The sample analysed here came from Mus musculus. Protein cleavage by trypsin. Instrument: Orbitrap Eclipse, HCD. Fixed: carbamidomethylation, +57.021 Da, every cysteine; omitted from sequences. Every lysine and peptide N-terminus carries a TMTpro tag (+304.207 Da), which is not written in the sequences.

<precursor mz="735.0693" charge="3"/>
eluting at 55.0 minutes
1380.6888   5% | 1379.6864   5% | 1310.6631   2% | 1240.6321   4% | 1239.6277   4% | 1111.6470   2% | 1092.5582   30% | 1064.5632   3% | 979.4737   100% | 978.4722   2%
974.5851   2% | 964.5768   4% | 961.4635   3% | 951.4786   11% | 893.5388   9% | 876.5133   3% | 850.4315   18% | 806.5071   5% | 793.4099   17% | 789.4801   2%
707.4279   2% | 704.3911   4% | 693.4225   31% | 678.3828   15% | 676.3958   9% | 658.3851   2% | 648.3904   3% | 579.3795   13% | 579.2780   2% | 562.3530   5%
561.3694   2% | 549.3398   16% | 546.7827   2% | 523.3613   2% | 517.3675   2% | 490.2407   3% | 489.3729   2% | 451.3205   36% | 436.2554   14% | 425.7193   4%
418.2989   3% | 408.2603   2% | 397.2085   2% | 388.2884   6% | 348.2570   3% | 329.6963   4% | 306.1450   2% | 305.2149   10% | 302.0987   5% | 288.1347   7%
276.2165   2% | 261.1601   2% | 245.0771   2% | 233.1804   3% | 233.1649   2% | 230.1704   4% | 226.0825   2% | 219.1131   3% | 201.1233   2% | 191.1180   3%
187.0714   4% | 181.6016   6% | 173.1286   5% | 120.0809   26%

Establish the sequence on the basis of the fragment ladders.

The precursor appears at m/z 735.0693 with charge 3+; its neutral mass is 2202.186 Da.

y ions, from the C-terminus, starting at water plus a proton (19.018):
y1 451.3205: +432.3027 = K(+304.21)
y2 579.3795: +128.0590 = Q
y3 693.4225: +114.0430 = N
y4 806.5071: +113.0846 = L/I
y5 893.5388: +87.0317 = S
y6 964.5768: +71.0380 = A
y7 1111.6470: +147.0702 = F
What remains between the final y ion and the whole peptide (MH+)? 1091.55 = a gap, not read here

The b series goes from the N-terminus, and its starting value is a proton (1.007):
b1 436.2554: +435.2481 = M with the terminal +304.21
b2 549.3398: +113.0844 = L/I
b3 678.3828: +129.0430 = E
b4 793.4099: +115.0271 = D
b5 850.4315: +57.0216 = G
b6 979.4737: +129.0422 = E
b7 1092.5582: +113.0845 = L/I
b8 1239.6277: +147.0695 = F
b9 1310.6631: +71.0354 = A

Spectrum assigned to MIEDGEIFASINQK (calc. 2202.185 Da). The mass differences alone cannot distinguish L from I.

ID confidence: 0.99
Peak identities:
  451.32 y_1+
  579.38 y_2+
  693.42 y_3+
  806.51 y_4+
  893.54 y_5+
  964.58 y_6+
  1111.65 y_7+
  436.26 b_1+
  549.34 b_2+
  678.38 b_3+
  793.41 b_4+
  850.43 b_5+
  979.47 b_6+
  1092.56 b_7+
  1239.63 b_8+
  1310.66 b_9+
  561.37 y_2-H2O+
  562.35 y_2-NH3+
  676.40 y_3-NH3+
  789.48 y_4-NH3+
  876.51 y_5-NH3+
  961.46 b_6-H2O+
  1379.69 b_10-H2O+
  408.26 a_1+
  951.48 a_6+
  1064.56 a_7+
  173.13 internal SI-CO
  187.07 internal GE
  191.12 internal FA-CO
  201.12 internal SI
  219.11 internal FA
  233.16 internal IF-CO
  245.08 internal ED
  261.16 internal IF
  288.13 internal FAS-H2O
  302.10 internal EDG
  306.15 internal FAS
  120.08 immonium F
  305.21 whole tag
  1240.63 b_8+ M+1
  1380.69 b_10-H2O+ M+1